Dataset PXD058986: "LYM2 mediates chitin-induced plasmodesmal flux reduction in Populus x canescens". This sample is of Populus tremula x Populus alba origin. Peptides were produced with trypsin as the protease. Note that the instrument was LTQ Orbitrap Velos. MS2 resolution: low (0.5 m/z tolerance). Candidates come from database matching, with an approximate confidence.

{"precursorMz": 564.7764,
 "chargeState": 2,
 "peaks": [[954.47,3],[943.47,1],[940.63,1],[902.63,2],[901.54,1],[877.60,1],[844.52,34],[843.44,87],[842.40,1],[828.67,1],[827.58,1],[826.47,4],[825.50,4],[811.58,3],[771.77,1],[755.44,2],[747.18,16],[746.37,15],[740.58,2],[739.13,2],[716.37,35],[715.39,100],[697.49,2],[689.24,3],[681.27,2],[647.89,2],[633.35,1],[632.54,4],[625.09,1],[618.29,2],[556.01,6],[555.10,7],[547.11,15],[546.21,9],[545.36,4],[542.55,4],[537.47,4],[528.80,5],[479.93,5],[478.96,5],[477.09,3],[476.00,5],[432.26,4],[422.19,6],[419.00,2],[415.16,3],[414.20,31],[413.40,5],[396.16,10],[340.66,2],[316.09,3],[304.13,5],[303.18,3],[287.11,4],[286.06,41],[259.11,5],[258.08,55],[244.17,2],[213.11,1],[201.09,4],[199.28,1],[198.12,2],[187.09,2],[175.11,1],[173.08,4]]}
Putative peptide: [Carbamidomethyl]-DIQPWQER, uncertain, 55%; or D[Carbamidomethyl]IQPWQER, outside chance, 35%
Precursor neutral mass: 1127.538 Da
Fragment annotation under the best match: 173.08: b1, 175.11: y1, 258.08: a2, 286.06: b2, 304.13: y2, 396.16: b3-H2O, 414.20: b3, 422.19: y6²⁺, 432.26: y3, 478.96: y7²⁺, 715.39: y5, 716.37: y5+i, 843.44: y6, 844.52: y6+i, 954.47: b7